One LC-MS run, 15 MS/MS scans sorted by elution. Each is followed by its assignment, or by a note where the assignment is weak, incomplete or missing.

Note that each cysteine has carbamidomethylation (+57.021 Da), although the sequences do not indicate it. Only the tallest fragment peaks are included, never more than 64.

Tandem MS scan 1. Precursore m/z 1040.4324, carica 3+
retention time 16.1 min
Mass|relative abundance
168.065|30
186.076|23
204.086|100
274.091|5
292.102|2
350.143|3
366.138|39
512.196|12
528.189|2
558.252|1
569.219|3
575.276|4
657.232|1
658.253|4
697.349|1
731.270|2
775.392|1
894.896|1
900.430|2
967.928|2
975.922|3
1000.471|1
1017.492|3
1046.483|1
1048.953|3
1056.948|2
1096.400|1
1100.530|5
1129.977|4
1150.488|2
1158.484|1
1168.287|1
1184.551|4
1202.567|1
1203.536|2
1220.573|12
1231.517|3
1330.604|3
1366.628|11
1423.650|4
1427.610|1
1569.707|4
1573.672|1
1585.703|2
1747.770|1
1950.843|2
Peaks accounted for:
y5 575.276
y7 +SL 775.392
y5-NH3 558.252
HexNAc-2H2O oxonium 168.065
HexNAc-H2O oxonium 186.076
HexNAc oxonium 204.086
HexHexNAc oxonium 366.138
HexHexNAcFuc oxonium 512.196
Hex2HexNAc oxonium 528.189
Y0 1017.492
Y1 1220.573
Y1+Fuc 1366.628
Y2 1423.650
Y2+Fuc 1569.707
Y3 1585.703
Y4 1747.770
Peptide: NQSLPSSER carrying about 2102 Da of N-glycan of unsettled composition (90%)
Neutral mass: 3118.275 Da

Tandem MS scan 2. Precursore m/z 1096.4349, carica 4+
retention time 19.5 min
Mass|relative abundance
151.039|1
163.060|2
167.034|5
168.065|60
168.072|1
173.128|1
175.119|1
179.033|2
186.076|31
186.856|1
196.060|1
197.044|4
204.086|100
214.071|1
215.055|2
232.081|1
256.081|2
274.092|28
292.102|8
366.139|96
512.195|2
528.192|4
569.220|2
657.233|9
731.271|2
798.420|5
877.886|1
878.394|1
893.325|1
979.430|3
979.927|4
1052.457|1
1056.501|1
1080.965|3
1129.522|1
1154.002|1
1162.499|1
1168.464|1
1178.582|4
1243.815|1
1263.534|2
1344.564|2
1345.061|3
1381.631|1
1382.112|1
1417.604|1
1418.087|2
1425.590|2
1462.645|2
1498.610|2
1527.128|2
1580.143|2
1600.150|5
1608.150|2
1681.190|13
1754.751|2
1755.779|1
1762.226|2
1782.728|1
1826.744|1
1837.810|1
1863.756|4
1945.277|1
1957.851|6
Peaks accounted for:
y1 +R 175.119
y7 798.420
y10 +SED 1129.522
HexNAc-2H2O oxonium 168.065
HexNAc-H2O oxonium 186.076
HexNAc oxonium 204.086
NeuAc-H2O oxonium 274.092
NeuAc oxonium 292.102
HexHexNAc oxonium 366.139
HexHexNAcFuc oxonium 512.195
Hex2HexNAc oxonium 528.192
HexHexNAcNeuAc oxonium 657.233
Y0++ 877.886
Y1++ 979.430
Y1+Fuc++ 1052.457
Y2++ 1080.965
Y2+Fuc++ 1154.002
Y0 1754.751
Y1 1957.851
Y0++ iso1 878.394
Y1++ iso1 979.927
Peptide: GYYN(+2627.95)QSEDGSHTLQR (90%)
Bonds covered: 3 of 14
Neutral mass: 4381.710 Da
Residues the ladder does not order: G1-Q5, S6-D8, G9-Q14

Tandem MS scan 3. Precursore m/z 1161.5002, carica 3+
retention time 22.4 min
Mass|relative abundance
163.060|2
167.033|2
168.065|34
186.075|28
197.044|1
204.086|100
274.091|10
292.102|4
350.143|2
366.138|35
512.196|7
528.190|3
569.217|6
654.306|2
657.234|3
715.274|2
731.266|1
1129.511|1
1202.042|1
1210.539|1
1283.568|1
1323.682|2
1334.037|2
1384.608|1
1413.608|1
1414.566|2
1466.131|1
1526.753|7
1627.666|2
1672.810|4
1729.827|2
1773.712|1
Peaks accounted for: none
Peptide: no peptide assigned
Neutral mass: 3481.479 Da

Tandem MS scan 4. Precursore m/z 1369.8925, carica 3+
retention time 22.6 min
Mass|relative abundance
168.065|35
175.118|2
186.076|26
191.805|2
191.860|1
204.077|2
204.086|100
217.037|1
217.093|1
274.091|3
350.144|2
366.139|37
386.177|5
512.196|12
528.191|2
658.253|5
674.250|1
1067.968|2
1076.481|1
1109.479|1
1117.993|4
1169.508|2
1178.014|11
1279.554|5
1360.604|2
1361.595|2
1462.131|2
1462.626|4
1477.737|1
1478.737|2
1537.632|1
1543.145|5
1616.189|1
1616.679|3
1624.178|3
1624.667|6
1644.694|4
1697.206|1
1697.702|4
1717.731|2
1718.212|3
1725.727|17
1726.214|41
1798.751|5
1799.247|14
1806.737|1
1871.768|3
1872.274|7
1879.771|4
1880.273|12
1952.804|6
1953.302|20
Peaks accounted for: none
Peptide: unknown
Neutral mass: 4106.656 Da

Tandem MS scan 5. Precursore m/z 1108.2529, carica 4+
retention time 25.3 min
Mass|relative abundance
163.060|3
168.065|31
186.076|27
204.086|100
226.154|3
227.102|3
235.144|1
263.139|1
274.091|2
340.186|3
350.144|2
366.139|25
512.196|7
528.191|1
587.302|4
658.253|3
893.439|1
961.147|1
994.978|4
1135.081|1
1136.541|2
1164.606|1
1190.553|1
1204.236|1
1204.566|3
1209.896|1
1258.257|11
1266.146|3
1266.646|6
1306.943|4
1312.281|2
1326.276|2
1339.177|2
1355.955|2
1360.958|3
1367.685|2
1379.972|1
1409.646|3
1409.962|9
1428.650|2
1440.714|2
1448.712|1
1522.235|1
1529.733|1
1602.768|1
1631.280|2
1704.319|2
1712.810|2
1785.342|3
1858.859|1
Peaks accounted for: none
Peptide: no reliable match
Neutral mass: 4428.982 Da

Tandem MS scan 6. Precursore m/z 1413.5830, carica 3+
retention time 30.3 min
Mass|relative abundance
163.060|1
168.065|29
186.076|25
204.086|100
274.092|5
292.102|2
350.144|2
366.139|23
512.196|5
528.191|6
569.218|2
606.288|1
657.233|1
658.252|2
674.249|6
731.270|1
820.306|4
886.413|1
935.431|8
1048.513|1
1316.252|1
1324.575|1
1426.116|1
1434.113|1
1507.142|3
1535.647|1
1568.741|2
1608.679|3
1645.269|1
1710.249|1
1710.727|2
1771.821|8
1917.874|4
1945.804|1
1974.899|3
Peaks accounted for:
y5 606.288
y8 +PTM 935.431
y9 +L 1048.513
HexNAc-2H2O oxonium 168.065
HexNAc-H2O oxonium 186.076
HexNAc oxonium 204.086
NeuAc-H2O oxonium 274.092
NeuAc oxonium 292.102
HexHexNAc oxonium 366.139
HexHexNAcFuc oxonium 512.196
Hex2HexNAc oxonium 528.191
HexHexNAcNeuAc oxonium 657.233
Y1++ 886.413
Y0 1568.741
Y1 1771.821
Y1+Fuc 1917.874
Y2 1974.899
Peptide: AFN(+2668.97)STLPTMAQMEK with an M+1 precursor (90%)
Bonds covered: 3 of 13
Neutral mass: 4237.727 Da (M+1 peak)
Residues the ladder does not order: A1-T5, P7-M9, A10-K14

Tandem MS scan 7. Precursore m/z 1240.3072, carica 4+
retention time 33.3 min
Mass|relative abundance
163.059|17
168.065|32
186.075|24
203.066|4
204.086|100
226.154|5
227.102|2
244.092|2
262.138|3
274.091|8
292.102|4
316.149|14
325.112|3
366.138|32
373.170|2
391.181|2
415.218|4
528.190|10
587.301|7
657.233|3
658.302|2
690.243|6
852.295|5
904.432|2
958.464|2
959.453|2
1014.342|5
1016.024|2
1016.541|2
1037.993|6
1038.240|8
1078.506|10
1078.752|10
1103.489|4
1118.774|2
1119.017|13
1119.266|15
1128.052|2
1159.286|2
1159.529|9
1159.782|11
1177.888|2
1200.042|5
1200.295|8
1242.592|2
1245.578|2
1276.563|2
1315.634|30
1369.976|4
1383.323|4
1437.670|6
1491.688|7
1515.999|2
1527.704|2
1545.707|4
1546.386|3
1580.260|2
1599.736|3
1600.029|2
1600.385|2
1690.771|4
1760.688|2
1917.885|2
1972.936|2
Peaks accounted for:
y2 +DK 262.138
y3 +E 391.181
y5 +PV 587.301
y10 1103.489
b2 +SD 203.066
b3 +L 316.149
b4 +V 415.218
b6 +NE 658.302
b14 1527.704
b15 +Y 1690.771
b20++ 1128.052
y3-H2O 373.170
HexNAc-2H2O oxonium 168.065
HexNAc-H2O oxonium 186.075
HexNAc oxonium 204.086
HexHexNAc oxonium 366.138
Hex2HexNAc oxonium 528.190
Y4++++ 1118.774
Y5++++ 1159.286
Y1+++ 1315.634
Y2+++ 1383.323
Y1++ 1972.936
int PK 226.154
int PE 227.102
int NE 244.092
Y5++++ iso1 1159.529
Y5++++ iso2 1159.782
Peptide: SDLVNEEATGQFHVYPELPKPSISSNNSNPVEDK plus an N-glycan near 1216 Da; its composition is open (90%)
Neutral mass: 4957.200 Da

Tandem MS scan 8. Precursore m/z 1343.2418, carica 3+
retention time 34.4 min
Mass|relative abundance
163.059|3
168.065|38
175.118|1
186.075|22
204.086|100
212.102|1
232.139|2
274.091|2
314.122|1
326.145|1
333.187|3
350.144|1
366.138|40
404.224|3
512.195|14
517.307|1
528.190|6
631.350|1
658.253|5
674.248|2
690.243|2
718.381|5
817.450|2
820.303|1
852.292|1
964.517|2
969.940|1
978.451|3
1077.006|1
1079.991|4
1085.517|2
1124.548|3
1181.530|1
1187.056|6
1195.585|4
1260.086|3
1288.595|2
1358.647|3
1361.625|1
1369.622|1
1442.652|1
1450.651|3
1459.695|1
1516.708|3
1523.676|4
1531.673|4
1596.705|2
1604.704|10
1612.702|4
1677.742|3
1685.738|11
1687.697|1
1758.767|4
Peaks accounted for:
y1 +R 175.118
y2 +G 232.139
y3 +T 333.187
y4 +A 404.224
y5 +L 517.307
y6 +N 631.350
y7 +S 718.381
y8 +V 817.450
y9 +F 964.517
y10 +C 1124.548
y11 +A 1195.585
y12 +Y 1358.647
y13 +T 1459.695
y14 +G 1516.708
y18++ 978.451
y18-NH3++ 969.940
HexNAc-2H2O oxonium 168.065
HexNAc-H2O oxonium 186.075
HexNAc oxonium 204.086
HexHexNAc oxonium 366.138
HexHexNAcFuc oxonium 512.195
Hex2HexNAc oxonium 528.190
Y0++ 1085.517
Y1++ 1187.056
Y1+Fuc++ 1260.086
Y2++ 1288.595
Y2+Fuc++ 1361.625
Y3++ 1369.622
Y4++ 1450.651
Y5++ 1531.673
int PN 212.102
int PNN 326.145
Peptide: ITPNNNGTYACFVSNLATGR carrying about 1858 Da of N-glycan of unsettled composition (90%)
Neutral mass: 4026.704 Da

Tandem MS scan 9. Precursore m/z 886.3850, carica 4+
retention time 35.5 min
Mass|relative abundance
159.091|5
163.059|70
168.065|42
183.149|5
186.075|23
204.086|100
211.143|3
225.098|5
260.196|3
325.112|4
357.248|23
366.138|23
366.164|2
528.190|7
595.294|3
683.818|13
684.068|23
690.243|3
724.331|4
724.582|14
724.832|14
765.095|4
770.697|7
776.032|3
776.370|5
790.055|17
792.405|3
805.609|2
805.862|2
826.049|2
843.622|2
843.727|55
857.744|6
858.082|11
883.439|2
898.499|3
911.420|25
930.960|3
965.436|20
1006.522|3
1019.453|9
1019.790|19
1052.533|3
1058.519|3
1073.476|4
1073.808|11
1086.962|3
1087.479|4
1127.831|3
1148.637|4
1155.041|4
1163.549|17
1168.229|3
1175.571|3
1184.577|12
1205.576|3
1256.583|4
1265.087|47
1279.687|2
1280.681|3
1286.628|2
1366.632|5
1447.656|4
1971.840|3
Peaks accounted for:
y2 +LK 260.196
y3 +P 357.248
y8 898.499
y10 +HL 1148.637
y11 +M 1279.687
y16++ 930.960
HexNAc-2H2O oxonium 168.065
HexNAc-H2O oxonium 186.075
HexNAc oxonium 204.086
HexHexNAc oxonium 366.138
Hex2HexNAc oxonium 528.190
Y2++++ 683.818
Y3++++ 724.331
Y0+++ 776.032
Y1+++ 843.727
Y2+++ 911.420
Y3+++ 965.436
Y4+++ 1019.453
Y5+++ 1073.476
Y0++ 1163.549
Y1++ 1265.087
Y2++ 1366.632
Y3++ 1447.656
int PL-CO 183.149
int PL 211.143
Y2++++ iso1 684.068
Y0+++ iso1 776.370
Y4+++ iso1 1019.790
Y5+++ iso1 1073.808
y11 iso1 1280.681
Peptide: YGN(+1216.42)MTEDHVMHLLQNADPLK (90%)
Bonds covered: 6 of 19
Neutral mass: 3541.511 Da
Residues the ladder does not order: Y1-M4, T5-V9, H11-L12, L13-D17, L19-K20

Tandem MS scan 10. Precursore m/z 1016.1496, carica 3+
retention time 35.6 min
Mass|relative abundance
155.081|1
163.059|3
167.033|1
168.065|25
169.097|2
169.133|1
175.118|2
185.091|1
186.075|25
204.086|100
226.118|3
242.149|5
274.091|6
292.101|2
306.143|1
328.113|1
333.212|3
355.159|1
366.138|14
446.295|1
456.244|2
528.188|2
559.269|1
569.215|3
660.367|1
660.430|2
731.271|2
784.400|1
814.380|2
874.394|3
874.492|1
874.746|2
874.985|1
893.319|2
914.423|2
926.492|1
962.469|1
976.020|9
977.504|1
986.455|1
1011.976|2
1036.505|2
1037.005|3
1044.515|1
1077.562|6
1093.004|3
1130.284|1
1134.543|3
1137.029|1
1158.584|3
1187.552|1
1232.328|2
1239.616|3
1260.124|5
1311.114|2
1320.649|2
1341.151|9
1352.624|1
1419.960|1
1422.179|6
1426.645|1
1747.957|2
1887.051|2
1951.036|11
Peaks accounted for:
y3 +SVK 333.212
y4 +L 446.295
y6 +TL 660.430
b2 +LQ 242.149
HexNAc-2H2O oxonium 168.065
HexNAc-H2O oxonium 186.075
HexNAc oxonium 204.086
HexHexNAc oxonium 366.138
Hex2HexNAc oxonium 528.188
Y1++ 976.020
Y2++ 1077.562
Y3++ 1158.584
Y4++ 1239.616
Y5++ 1320.649
Y0 1747.957
Y1 1951.036
Peptide: LQLSNGNM(+15.99)TLTLLSVK plus an N-glycan near 1298 Da; its composition is open (90%)
Neutral mass: 3045.427 Da

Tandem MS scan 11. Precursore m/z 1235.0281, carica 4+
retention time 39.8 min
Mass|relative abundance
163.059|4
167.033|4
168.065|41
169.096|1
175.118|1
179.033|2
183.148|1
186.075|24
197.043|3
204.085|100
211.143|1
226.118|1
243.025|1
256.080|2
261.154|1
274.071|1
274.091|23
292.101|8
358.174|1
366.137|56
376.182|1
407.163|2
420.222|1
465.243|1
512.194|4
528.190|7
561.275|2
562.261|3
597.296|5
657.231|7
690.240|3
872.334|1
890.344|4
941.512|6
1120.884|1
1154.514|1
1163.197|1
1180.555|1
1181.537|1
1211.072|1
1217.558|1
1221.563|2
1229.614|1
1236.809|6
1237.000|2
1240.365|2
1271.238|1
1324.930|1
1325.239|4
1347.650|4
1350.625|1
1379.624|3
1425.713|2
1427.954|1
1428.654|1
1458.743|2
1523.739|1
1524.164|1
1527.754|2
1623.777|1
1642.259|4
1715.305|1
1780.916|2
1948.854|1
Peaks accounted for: none
Peptide: no confident match
Neutral mass: 4936.083 Da

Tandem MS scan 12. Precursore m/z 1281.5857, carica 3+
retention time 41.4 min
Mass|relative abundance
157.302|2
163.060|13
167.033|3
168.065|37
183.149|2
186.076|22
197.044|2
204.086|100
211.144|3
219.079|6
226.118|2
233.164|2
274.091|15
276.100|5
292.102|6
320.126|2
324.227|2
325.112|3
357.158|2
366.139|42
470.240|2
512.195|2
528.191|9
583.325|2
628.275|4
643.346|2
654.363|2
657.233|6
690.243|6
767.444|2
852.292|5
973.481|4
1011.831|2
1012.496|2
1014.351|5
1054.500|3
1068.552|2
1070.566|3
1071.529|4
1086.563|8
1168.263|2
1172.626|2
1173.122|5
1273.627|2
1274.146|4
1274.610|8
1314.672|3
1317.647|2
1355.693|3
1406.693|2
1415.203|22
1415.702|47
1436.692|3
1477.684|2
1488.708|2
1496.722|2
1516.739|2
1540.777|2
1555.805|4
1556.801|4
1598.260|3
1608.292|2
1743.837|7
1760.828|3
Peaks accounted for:
y10 1071.529
y15 1540.777
b2 +M(+15.99)A 219.079
b3 +T 320.126
b6 +PLL 643.346
b9 +MQA 973.481
b10 +L 1086.563
b12 +PM 1314.672
b15 +GAL 1555.805
y10-NH3 1054.500
b10-H2O 1068.552
HexNAc-2H2O oxonium 168.065
HexNAc-H2O oxonium 186.076
HexNAc oxonium 204.086
HexHexNAc oxonium 366.139
Hex2HexNAc oxonium 528.191
Y1++ 1415.203
Y2++ 1516.739
int PL-CO 183.149
int PL 211.144
int PQ 226.118
int PLL 324.227
int PMQ 357.158
int PMGAL 470.240
int PLLMQ 583.325
int PLLMQA 654.363
Y1++ iso1 1415.702
b15 iso1 1556.801
Peptide: M(+15.99)ATPLLMQALPMGALPQGPMQNATK carrying about 1216 Da of N-glycan of unsettled composition (90%)
Neutral mass: 3841.735 Da

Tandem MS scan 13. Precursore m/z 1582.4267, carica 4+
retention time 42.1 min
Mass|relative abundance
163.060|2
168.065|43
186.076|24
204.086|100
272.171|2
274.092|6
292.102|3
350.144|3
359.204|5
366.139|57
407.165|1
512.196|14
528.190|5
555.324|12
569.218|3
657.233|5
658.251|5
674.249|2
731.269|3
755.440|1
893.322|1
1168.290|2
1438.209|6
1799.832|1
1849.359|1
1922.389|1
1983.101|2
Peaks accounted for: none
Peptide: no confident match
Neutral mass: 6325.678 Da

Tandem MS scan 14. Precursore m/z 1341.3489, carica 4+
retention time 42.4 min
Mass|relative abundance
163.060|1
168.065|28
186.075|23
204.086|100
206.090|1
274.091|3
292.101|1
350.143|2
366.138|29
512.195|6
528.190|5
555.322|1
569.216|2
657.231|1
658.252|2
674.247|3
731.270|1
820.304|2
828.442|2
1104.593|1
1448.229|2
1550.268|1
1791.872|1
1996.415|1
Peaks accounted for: none
Peptide: unassigned
Neutral mass: 5361.366 Da

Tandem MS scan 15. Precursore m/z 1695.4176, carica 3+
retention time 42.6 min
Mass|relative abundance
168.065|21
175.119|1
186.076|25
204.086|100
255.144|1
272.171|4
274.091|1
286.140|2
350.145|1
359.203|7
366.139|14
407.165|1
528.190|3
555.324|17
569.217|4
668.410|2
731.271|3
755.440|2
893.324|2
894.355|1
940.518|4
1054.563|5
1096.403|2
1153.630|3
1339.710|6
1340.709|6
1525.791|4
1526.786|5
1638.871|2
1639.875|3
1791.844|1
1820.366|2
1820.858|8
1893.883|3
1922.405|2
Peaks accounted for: none
Peptide: unknown
Neutral mass: 5083.231 Da

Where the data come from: Enzymatic digestion was performed using trypsin. Spectra were acquired by HCD fragmentation.